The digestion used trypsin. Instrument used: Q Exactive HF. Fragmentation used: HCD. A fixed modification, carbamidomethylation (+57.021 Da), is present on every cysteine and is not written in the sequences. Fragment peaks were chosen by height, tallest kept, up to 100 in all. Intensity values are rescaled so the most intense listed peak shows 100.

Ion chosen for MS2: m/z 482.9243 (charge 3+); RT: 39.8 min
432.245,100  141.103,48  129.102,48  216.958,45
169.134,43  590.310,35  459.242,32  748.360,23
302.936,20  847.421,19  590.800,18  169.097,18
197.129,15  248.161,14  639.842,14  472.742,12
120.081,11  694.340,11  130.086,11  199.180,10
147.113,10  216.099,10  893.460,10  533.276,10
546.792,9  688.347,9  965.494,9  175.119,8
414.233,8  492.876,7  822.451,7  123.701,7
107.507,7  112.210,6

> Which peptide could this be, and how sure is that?
APVSQAAKFDPSTK
Reliability: 99%

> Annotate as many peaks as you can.
imm F (120.081), y1-18 (129.102), y1-17 (130.086), a2 (141.103), y1 (147.113), b2 (169.097), int PV-28 (169.134), int PV (197.129), int SQ (216.099), y2 (248.161), y4-18 (414.233), y4 (432.245), y10(2+) (546.792), y11(2+) (590.310), y12(2+) (639.842), y6 (694.340), y7 (822.451), y8 (893.460)

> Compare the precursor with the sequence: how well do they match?
Against the calculated m/z of 482.9244, the error is -0.3 ppm.

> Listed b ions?
b2.